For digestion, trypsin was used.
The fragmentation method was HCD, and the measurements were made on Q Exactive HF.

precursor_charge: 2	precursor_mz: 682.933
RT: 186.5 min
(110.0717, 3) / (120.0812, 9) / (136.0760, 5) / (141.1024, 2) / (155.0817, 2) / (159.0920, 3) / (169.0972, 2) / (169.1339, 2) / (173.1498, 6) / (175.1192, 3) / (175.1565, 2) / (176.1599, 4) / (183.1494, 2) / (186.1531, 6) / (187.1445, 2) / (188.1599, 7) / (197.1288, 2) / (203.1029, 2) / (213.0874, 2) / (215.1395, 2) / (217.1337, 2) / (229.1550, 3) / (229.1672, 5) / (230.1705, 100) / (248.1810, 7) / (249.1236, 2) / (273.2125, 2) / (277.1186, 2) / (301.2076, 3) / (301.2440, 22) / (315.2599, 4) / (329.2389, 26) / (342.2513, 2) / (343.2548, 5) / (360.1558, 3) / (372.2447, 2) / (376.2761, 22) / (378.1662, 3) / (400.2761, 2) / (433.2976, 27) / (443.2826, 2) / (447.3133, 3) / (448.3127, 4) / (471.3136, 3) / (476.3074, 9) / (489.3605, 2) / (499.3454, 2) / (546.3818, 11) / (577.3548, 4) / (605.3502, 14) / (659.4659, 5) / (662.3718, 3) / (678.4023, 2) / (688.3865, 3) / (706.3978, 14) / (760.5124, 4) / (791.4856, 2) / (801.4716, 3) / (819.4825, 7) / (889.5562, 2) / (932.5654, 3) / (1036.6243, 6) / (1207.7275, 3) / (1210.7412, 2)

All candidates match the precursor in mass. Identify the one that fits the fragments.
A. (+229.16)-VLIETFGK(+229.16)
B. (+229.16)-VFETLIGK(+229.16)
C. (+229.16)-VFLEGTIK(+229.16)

The answer is B, (+229.16)-VFETLIGK(+229.16).

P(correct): 99%
Ion assignments: 120.0812: F immonium, 187.1445: internal TL-CO, 197.1288: internal TL-H2O, 215.1395: internal TL, 230.1705: tag ion, 249.1236: internal FE-CO, 277.1186: internal FE, 301.2440: a1, 329.2389: b1, 360.1558: internal FET-H2O, 372.2447: y5-NH3 2+, 376.2761: y1, 378.1662: internal FET, 433.2976: y2, 448.3127: a2, 476.3074: b2, 546.3818: y3, 577.3548: a3, 605.3502: b3, 659.4659: y4, 678.4023: a4, 688.3865: b4-H2O, 706.3978: b4, 760.5124: y5, 791.4856: a5, 801.4716: b5-H2O, 819.4825: b5, 889.5562: y6, 932.5654: b6, 1036.6243: y7